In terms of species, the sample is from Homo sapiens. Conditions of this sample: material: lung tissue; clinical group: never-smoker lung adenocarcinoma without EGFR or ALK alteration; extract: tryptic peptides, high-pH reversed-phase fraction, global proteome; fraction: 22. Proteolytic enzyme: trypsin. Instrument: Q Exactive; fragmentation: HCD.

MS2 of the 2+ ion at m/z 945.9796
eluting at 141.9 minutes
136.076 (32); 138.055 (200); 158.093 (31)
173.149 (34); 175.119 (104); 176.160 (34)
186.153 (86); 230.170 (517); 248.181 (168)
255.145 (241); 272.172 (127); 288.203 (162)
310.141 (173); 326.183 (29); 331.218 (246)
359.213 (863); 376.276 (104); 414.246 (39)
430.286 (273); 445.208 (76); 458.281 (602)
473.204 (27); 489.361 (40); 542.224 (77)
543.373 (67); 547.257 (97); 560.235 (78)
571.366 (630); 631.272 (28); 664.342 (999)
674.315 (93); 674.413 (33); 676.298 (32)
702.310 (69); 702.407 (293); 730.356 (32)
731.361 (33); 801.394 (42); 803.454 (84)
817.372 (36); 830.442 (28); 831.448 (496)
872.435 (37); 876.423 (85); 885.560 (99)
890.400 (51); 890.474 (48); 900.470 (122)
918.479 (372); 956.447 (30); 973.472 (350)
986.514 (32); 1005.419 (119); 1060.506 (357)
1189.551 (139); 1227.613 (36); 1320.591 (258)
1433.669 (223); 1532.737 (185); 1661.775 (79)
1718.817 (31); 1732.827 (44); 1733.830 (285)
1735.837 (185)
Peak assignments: {"imm Y": 136.08, "y1-17": 158.09, "y1": 175.12, "intact tag": 230.17, "y2-17": 255.15, "y2": 272.17, "internal-PPD": 310.14, "y3-17": 326.18, "a1": 331.22, "b1": 359.21, "y4": 414.25, "a2": 430.29, "b2": 458.28, "internal-PPDY": 473.20, "a3": 543.37, "internal-PPDYS": 560.24, "b3": 571.37, "internal-PPDYSA": 631.27, "y6": 664.34, "a4": 674.41, "b4": 702.41, "a5": 803.45, "b5": 831.45, "y8": 876.42, "b6-18": 900.47, "b6": 918.48, "y9-17": 956.45, "y9": 973.47, "y10": 1060.51, "y11": 1189.55, "b9": 1227.61, "y12": 1320.59, "y13": 1433.67, "y14": 1532.74}
Peptide call: [TMT6plex]-EVLMESPPDYSAAPR
Confidence: 99%
Modifications: a TMT 6/10/11-plex tag on the N-terminus; Chemical formula: C80[13C]4H132N19[15N]O27S; Theoretical neutral mass: 1889.9396 Da; Intensity explained: 77%; Backbone bonds with an ion: 11 of 14; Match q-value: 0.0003; Protein: Surfactant protein C (SFTPC, P11686); Protein's organism: Homo sapiens; Neutral mass: 1889.945 Da; Order not shown by the fragments: P8-D9, Y10-S11